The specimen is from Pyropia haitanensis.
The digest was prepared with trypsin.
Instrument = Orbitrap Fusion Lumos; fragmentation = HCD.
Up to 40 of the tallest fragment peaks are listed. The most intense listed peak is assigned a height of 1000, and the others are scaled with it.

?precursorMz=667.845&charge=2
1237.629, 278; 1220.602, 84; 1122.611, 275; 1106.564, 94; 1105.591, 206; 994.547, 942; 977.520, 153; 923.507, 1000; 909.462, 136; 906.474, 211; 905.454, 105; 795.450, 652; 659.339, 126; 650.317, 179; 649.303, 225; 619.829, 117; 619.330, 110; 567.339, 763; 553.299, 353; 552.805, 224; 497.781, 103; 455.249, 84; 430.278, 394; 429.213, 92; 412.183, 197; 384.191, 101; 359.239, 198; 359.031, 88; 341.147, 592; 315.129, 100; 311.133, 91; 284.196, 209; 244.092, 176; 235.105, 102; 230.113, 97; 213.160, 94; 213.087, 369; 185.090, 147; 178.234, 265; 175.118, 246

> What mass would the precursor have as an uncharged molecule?
1333.675 Da, the result of (m/z minus 1.00728) times 2.

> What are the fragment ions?
175.118 = y(1) | 359.239 = y(3) | 430.278 = y(4) | 567.339 = y(5) | 795.450 = y(7) | 923.507 = y(8) | 994.547 = y(9) | 497.781 = y(9)++ | 1122.611 = y(10) | 1237.629 = y(11) | 619.330 = y(11)++ | 213.087 = b(2) | 341.147 = b(3) | 412.183 = b(4) | 906.474 = y(8)-NH3 | 977.520 = y(9)-NH3 | 1105.591 = y(10)-NH3 | 552.805 = y(10)-H2O++ | 553.299 = y(10)-NH3++ | 1220.602 = y(11)-NH3 | 185.090 = a(2) | 384.191 = a(4) | 659.339 = parent-NH3++ | 244.092 = internal DQ | 315.129 = internal DQA | 619.829 = y(11)++ 13C

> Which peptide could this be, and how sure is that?
1) PDQAQEVHAALR - confident

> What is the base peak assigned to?
At m/z 923.507 the ion is y(8), which denotes the last 8 residues (QEVHAALR), charge 1+.

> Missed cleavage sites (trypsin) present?
Missed cleavages: none.